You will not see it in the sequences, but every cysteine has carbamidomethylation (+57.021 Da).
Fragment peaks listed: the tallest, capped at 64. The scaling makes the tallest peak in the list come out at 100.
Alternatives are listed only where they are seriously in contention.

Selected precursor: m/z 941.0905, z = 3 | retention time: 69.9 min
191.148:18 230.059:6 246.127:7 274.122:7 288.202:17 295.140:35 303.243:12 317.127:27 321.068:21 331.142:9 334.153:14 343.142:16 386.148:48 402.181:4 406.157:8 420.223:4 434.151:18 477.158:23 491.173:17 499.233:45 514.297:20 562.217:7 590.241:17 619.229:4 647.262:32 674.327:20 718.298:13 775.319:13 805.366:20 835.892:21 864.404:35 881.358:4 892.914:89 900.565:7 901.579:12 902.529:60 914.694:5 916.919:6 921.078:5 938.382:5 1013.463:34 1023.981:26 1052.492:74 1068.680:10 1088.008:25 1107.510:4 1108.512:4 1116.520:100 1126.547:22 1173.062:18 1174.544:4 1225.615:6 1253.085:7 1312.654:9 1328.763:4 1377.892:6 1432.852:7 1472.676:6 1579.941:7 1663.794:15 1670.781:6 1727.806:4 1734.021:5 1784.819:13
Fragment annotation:
- 1116.520: y21²⁺
- 892.914: y16²⁺
- 1052.492: y19²⁺
- 864.404: y15²⁺
- 1013.463: y8
- 647.262: b5
- 317.127: b2
- 1023.981: y18²⁺
- 1088.008: y20²⁺
- 477.158: b3
- 1126.547: y9
- 835.892: y14²⁺
- 321.068: internal CC
- 514.297: y4
- 805.366: y6
- 674.327: y5
- 434.151: internal CCI
- 1173.062: y22²⁺
- 491.173: internal CCIG
- 590.241: b4
- 288.202: y2
- 775.319: b7
- 718.298: b6
- 1784.819: y16
- 1312.654: y11
- 331.142: internal CIG
- 246.127: internal CI-CO
- 1253.085: y23²⁺
- 274.122: internal CI
- 1472.676: y12
- 1670.781: y14
- 1225.615: y10
- 938.382: b8
- 1727.806: y15
- 1107.510: y21-H2O²⁺
- 402.181: internal CIGA
Likeliest peptide: [Carbamyl]-ICCIGAGYVGGPTCSVIAHMCPEIR
Chance of being right: 0.99
Other candidates: -
Molecular formula: C117H189N35O36S5
Matched intensity: 68%
Bonds covered: 19 of 24
Measured neutral mass: 2820.250 Da

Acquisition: This one is from Homo sapiens. Conditions of this sample: strain: BT-474; material: cultured breast cancer cells; extract: full proteome, hydrophilic strong anion exchange fractionation; fraction: 6. Proteins were cut into peptides with trypsin. Which fragmentation method? HCD.